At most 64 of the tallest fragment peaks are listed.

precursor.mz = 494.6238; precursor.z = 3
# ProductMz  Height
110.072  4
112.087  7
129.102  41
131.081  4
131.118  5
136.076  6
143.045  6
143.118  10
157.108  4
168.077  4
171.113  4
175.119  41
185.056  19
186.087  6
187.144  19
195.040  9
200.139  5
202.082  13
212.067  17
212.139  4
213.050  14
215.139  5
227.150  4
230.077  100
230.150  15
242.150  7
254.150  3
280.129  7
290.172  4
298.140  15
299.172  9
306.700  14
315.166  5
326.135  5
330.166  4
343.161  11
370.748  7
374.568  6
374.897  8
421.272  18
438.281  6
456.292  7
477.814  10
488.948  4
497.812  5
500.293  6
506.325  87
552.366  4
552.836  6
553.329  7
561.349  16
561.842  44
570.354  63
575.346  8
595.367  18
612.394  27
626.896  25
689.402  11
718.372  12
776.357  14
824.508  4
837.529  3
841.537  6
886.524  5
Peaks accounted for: 112.09 -> imm. R-17, 143.12 -> internal GI-28, 157.11 -> y_1-18, 171.11 -> internal GI, 175.12 -> y_1, 186.09 -> internal QG, 187.14 -> internal IT-28, 202.08 -> a_2, 212.07 -> b_2-18, 212.14 -> internal TK-18, 213.05 -> b_2-17, 215.14 -> internal IT, 230.08 -> b_2, 230.15 -> internal TK, 242.15 -> internal IQ, 299.17 -> internal IQG, 306.70 -> y_5^2, 315.17 -> a_3, 326.14 -> b_3-17, 343.16 -> b_3, 370.75 -> y_6^2, 421.27 -> y_7^2, 438.28 -> internal PAIR, 477.81 -> y_8^2, 488.95 -> precursor-17^3, 497.81 -> y_9-17^2, 506.33 -> y_9^2, 561.35 -> y_10-18^2, 561.84 -> y_10-17^2, 570.35 -> y_10^2, 595.37 -> y_5-17, 612.39 -> y_5, 626.90 -> y_11^2, 824.51 -> y_7-17, 841.54 -> y_7
Peptide candidates:
1. DNIQGITKPAIRR (confident)
Modified residues: none | Error: +1.5 ppm | Intensity explained: 73% | Bonds covered: 8 of 12 | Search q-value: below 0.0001 | Precursor neutral mass: 1480.850 Da

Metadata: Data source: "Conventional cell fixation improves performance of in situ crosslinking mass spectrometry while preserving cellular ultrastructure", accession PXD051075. Species in the dataset: Escherichia coli and Homo sapiens. Live, formaldehyde-fixed or fixed+permeabilized A549 cells labeled with 1 mM NHS ester for 30 min, Tris-quenched, formaldehyde reversed by boiling, SP3 cleanup, trypsin digest, C18 ZipTip; nanoLC C18 50 cm, Orbitrap Eclipse DDA stepped HCD. Sample conditions: strain: A549; material: cells; treatment: 4% formaldehyde fixation + 0.1% Triton X-100 permeabilization; dose: 1 mM labeling reagent; time: 30 min labeling; medium: Ham's F-12K with 10% FBS. Protein digestion was performed with trypsin. Acquired on Orbitrap Eclipse with HCD.